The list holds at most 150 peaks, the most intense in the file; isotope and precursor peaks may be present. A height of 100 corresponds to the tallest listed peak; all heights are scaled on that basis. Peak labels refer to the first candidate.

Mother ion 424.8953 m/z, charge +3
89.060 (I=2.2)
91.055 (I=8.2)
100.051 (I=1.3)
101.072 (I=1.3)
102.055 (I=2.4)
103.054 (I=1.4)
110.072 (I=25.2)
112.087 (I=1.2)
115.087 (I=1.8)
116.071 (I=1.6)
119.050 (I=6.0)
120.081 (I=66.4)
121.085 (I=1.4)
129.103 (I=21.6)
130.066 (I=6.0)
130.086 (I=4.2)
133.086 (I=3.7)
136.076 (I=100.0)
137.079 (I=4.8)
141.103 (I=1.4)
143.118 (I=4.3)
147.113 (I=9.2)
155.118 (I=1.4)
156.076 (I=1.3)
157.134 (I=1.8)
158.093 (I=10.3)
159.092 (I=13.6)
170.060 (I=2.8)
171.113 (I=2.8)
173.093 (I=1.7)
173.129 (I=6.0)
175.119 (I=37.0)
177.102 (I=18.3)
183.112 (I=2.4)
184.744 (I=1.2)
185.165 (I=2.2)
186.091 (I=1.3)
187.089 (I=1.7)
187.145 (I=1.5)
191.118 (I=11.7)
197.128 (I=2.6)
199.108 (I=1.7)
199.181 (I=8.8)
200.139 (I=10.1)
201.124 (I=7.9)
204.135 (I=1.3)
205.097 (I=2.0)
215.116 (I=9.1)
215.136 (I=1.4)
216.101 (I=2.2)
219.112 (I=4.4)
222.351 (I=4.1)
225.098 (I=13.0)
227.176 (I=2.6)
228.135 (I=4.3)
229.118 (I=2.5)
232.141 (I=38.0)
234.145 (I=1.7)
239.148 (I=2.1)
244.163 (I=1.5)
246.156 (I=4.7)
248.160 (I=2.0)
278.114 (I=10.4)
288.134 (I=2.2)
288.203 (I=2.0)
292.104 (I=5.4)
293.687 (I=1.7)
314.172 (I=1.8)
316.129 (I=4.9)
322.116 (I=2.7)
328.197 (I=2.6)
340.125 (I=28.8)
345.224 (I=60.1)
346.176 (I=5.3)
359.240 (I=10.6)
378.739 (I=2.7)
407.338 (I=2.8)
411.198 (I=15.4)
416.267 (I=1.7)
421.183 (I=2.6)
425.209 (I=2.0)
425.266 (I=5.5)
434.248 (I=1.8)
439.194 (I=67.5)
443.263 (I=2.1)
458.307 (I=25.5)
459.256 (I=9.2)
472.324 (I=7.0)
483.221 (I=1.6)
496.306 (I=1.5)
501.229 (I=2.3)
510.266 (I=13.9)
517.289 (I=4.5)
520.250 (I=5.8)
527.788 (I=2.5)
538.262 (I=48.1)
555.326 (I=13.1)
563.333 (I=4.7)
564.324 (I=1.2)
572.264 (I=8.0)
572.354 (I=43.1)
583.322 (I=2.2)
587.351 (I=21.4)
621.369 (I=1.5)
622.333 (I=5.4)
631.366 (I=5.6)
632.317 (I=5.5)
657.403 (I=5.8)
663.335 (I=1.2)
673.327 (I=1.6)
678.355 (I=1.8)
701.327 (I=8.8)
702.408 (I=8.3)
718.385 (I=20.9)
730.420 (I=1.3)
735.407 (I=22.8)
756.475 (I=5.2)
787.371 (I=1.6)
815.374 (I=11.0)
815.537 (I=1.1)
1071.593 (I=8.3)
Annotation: 136.076: imm(Y), 439.194: b4, 345.224: y3, 538.262: b5, 572.354: y5, 232.141: y2, 175.119: y1, 340.125: b3, 458.307: y4, 110.072: imm(H), 718.385: y6-NH3, 411.198: a4, 510.266: a5, 555.326: y5-NH3, 225.098: b2, 815.374: b7, 278.114: internal-YN, 158.093: y1-NH3, 200.139: internal-NL-CO, 215.116: y2-NH3, 701.327: b6, 199.181: internal-LI-CO, 520.250: b5-H2O, 137.079: imm(Y) isotope, 143.118: internal-IG-CO, 228.135: internal-NL, 171.113: internal-IG, 322.116: b3-H2O, 421.183: b4-H2O, 227.176: internal-LI, 328.197: y3-NH3, 314.172: internal-DVV, 787.371: a7, 673.327: a6, 112.087: imm(R-NH3)
Top hit: HSDVVYNLIGR
Match probability: 99%
Modifications: none | Molecular formula: C56H89N17O17 | Monoisotopic mass: 1271.6622 Da | Precursor mass error: +1.4 ppm | Intensity explained: 60% | Protein: NmrA-like domain-containing protein (SMACR_03511, A0A8S8ZJ96) | Residues: 119-129 | Observed mass: 1271.664 Da

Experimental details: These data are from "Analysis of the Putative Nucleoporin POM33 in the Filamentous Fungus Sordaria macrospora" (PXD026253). The sample material stems from Sordaria macrospora. Mycelium grown 3 d in liquid BMM; anti-TagRFP-T immunoprecipitation on Protein G Dynabeads; SDS-PAGE, lanes cut into 4 pieces, tryptic in-gel digestion, C18 StageTips; nanoLC C18 94 min gradient, Q Exactive HF, top10 HCD DDA; MaxQuant LFQ. Conditions of this sample: material: mycelium; medium: biomalt maize medium (BMM), liquid; time: 3 days growth; extract: anti-TagRFP-T pulldown, in-gel tryptic digest. The digesting enzyme was trypsin. Instrument | Q Exactive HF. These are deconvoluted peaks, so an ion of higher charge, the precursor included, can appear at its 1+ m/z.